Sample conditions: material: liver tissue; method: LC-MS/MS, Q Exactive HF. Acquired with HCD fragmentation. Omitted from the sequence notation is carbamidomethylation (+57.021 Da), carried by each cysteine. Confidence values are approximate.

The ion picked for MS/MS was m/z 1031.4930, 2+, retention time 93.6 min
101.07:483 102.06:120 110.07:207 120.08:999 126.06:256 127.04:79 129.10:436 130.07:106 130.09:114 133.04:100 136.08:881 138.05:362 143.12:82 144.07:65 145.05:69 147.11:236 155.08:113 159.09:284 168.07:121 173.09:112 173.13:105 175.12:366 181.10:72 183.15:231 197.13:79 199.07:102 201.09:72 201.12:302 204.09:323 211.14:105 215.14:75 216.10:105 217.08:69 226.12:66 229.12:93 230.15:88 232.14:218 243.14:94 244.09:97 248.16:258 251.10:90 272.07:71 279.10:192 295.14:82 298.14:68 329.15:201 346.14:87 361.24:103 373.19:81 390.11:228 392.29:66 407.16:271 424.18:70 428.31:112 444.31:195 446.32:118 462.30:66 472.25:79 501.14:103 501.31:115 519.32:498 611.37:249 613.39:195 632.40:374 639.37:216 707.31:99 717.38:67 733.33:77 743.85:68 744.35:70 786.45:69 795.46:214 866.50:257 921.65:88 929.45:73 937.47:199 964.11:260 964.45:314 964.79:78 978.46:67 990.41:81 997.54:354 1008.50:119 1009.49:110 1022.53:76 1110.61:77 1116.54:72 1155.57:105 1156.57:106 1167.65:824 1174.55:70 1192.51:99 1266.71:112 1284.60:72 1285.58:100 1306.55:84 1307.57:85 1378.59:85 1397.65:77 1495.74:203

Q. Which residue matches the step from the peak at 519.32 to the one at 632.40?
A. Gap 113.08: leucine or isoleucine (L/I), residue mass 113.08.

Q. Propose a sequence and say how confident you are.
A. YDQCNDVGLMAYLGTITK 90%

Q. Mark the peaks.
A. y(1) = 147.11 | y(2) = 248.16 | y(3) = 361.24 | y(4) = 462.30 | y(5) = 519.32 | y(6) = 632.40 | y(7) = 795.46 | y(8) = 866.50 | y(9) = 997.54 | y(10) = 1110.61 | y(11) = 1167.65 | y(12) = 1266.71 | b(2) = 279.10 | b(3) = 407.16 | y(1)-H2O = 129.10 | y(1)-NH3 = 130.09 | y(2)-H2O = 230.15 | y(5)-H2O = 501.31 | a(2) = 251.10 | int NDV = 329.15 | int CND = 390.11 | immonium Q = 101.07 | immonium C(cam) = 133.04 | immonium Y = 136.08

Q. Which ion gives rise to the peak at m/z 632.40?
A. Ion: y(6). m/z: 632.40. Corresponds to the last 6 residues (LGTITK), charge 1+.